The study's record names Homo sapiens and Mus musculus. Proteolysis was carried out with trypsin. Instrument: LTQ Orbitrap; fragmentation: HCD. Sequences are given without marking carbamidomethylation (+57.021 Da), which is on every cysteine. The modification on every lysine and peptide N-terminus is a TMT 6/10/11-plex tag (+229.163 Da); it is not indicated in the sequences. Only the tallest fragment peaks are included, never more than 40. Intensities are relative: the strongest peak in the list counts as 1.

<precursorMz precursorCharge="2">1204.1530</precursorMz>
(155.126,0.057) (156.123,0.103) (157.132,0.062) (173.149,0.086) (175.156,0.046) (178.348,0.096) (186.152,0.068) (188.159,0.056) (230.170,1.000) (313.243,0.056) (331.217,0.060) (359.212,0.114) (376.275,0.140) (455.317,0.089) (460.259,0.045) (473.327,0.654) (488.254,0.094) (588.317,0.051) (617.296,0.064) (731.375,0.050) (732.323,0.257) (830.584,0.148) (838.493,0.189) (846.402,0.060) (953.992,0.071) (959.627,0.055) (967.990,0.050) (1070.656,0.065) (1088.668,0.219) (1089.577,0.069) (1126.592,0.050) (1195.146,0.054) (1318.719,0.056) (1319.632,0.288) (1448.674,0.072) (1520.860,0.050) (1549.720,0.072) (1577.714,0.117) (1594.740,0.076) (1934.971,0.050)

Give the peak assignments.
{"376.275": "y1", "473.327": "y2", "830.584": "y3", "959.627": "y4", "1088.668": "y5", "1318.719": "y7", "838.493": "y8^2+", "359.212": "b1", "488.254": "b2", "617.296": "b3", "732.323": "b4", "1089.577": "b5", "1319.632": "b7", "1448.674": "b8", "1577.714": "b9", "1934.971": "b10", "967.990": "b10^2+", "455.317": "y2-18", "1070.656": "y5-18", "331.217": "a1", "460.259": "a2", "1549.720": "a9", "1195.146": "prec-18^2+", "588.317": "int. DKD", "731.375": "int. EEDK", "230.170": "intact tag"}

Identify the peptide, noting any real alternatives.
EEEDKDDEEKPK (prob. 99%)

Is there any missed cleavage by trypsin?
Yes, 1; the enzyme did not cut after K5.

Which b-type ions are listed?
b1, b2, b3, b4, b5, b7, b8, b9 and b10.

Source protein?
Heat shock protein HSP 90-beta (HSP90AB1, P08238, Homo sapiens), residues 238 to 249; it is shared, with other genes numbering 1.